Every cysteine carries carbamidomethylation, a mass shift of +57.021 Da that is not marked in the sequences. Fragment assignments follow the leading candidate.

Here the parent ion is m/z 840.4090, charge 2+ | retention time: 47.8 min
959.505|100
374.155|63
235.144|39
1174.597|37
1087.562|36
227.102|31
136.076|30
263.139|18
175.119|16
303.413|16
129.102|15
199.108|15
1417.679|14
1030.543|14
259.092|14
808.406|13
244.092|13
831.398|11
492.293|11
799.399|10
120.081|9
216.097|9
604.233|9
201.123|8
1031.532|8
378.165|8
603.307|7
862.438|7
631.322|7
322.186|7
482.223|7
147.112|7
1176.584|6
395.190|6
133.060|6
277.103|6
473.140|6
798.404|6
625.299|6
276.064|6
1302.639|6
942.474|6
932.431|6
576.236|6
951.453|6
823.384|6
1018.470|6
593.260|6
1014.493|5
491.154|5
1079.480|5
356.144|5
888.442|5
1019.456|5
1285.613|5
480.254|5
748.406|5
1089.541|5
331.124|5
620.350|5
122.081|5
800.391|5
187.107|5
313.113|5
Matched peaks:
175.119,y1 +R
322.186,y2 +F
492.293,y4 +GL
620.350,y5 +Q
748.406,y6 +Q
959.505,y8 +PN
480.254,y8++
1030.543,y9 +A
1087.562,y10 +G
1174.597,y11 +S
1302.639,y12 +Q
1417.679,y13 +D
263.139,b2 +YV
378.165,b3 +D
593.260,b5 +QS
942.474,y8-NH3
1285.613,y12-NH3
576.236,b5-NH3
235.144,a2
831.398,precursor-H2O++
216.097,internal QS
244.092,internal DQ
313.113,internal DQS-H2O
331.124,internal DQS
120.081,F immonium
136.076,Y immonium
Suggested sequence: YVDQSGAPNQQGLFR, 99%
Modifications: none | Calculated mass: 1678.8063 Da | Mass error: -1.7 ppm | Bonds covered: 11 of 14 | Neutral mass: 1678.803 Da | Residues the ladder does not order: Y1-V2, P8-N9, G12-L13

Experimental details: Digested with trypsin. Peptides were fragmented with HCD.